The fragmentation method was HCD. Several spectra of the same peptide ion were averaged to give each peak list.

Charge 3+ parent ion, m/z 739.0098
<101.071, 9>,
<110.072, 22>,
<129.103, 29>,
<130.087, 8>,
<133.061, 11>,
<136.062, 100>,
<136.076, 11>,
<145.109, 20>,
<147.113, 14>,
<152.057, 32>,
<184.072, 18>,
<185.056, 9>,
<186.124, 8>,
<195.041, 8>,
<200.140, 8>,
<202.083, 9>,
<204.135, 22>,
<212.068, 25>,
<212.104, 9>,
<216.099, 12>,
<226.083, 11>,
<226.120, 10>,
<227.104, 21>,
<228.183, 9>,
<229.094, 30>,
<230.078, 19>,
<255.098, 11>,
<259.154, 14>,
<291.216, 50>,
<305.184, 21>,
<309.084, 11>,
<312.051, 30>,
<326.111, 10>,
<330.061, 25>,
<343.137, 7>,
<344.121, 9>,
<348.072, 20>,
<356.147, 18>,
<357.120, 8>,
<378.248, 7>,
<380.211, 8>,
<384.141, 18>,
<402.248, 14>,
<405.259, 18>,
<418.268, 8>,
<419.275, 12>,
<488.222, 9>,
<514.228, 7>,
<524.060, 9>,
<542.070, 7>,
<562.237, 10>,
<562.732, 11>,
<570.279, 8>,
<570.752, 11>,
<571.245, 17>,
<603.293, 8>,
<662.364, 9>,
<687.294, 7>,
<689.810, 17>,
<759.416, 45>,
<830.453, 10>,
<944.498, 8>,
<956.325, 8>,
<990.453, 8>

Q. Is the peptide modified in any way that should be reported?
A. Yes, report an iTRAQ 4-plex tag on the N-terminus and an iTRAQ 4-plex tag on K17.

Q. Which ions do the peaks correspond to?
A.
- 291.216: y1
- 419.275: y2
- 662.364: y4
- 759.416: y5
- 380.211: y5++
- 830.453: y6
- 944.498: y7
- 570.279: b4
- 570.752: b9++
- 402.248: y2-NH3
- 562.237: b9-NH3++
- 343.137: internal-NNN
- 101.071: imm. Q
- 110.072: imm. H
- 145.109: cleaved tag
- 562.732: b9-NH3++ 13C

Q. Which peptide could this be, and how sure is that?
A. (itraq4)-SNSHNNNNNMNAPNEQK(itraq4)
How sure: almost certain, 99%

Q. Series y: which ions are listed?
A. y1, y2, y4, y5, y6 and y7.